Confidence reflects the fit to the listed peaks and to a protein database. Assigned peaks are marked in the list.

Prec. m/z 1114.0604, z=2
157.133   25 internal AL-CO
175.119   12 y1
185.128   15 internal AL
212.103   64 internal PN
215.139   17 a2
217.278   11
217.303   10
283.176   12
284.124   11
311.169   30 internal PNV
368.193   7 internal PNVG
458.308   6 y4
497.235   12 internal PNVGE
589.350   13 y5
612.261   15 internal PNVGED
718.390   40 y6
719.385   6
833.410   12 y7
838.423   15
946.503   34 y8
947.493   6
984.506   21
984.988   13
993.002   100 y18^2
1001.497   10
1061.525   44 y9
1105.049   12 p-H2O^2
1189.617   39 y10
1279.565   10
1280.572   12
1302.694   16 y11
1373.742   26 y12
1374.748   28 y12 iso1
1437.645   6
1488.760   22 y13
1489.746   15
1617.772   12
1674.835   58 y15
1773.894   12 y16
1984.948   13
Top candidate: EIPNVGEDALKDLDEMGIIR - 0.90
Theoretical neutral mass: 2226.1202 Da
Error: -6.3 ppm
Intensity explained: 78%
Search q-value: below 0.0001
Measured neutral mass: 2226.106 Da
Order taken from the database: E1-I2, P3-N4, G6-E7, G17-I19

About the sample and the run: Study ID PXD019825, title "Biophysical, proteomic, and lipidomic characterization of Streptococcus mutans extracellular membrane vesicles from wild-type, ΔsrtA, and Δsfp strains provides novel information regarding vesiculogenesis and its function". The specimen is from Streptococcus mutans serotype C. Conditions of this sample: material: cytoplasmic membrane; medium: Terleckyj defined medium; genotype: srtA deletion. The proteins had been digested by trypsin. The experiment used Q Exactive HF as its mass spectrometer.